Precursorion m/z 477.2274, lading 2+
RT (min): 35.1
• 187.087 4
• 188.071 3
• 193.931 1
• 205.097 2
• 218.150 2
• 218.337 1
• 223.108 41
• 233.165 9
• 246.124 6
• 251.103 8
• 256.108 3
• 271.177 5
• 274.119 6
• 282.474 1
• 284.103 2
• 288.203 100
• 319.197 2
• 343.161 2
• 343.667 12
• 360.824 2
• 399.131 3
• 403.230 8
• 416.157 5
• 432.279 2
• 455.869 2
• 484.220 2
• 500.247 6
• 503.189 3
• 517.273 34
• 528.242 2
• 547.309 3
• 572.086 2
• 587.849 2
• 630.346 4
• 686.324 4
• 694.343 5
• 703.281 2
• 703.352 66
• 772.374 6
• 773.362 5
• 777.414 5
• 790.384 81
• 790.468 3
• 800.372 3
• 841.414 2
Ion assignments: 288.20 y2; 403.23 y3; 517.27 y4; 703.35 y5; 790.38 y6; 251.10 b2; 271.18 y2-NH3; 500.25 y4-NH3; 686.32 y5-NH3; 343.67 y5-NH3^2+; 772.37 y6-H2O; 773.36 y6-NH3; 223.11 a2; 246.12 internal SW-CO; 256.11 internal SW-H2O; 274.12 internal SW; 343.16 internal NDI; 416.16 internal WND; 503.19 internal SWND
What it could be:
1. YSWNDIR (prob. 99%)
Modifications: none
Error: -0.0 ppm
Backbone bonds with an ion: 5 of 6
From protein: Uncharacterized protein (CT1305, Q8KCV5)
Position in protein: 149-155
Taxon: Chlorobaculum tepidum
Measured neutral mass: 952.440 Da
Likely also present: LFM(ox)DITAK (2+), giving 218.15 y2; 319.20 y3; 432.28 y4; 547.31 y5; 694.34 y6; 841.41 y7

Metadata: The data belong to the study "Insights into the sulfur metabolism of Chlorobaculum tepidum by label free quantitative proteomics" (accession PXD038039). The biological material was derived from Chlorobaculum tepidum TLS. Recorded for this sample: material: extracellular sulfur globules; time: 40 hours post incubation. The peptides result from digestion with trypsin. How were the ions fragmented? By HCD.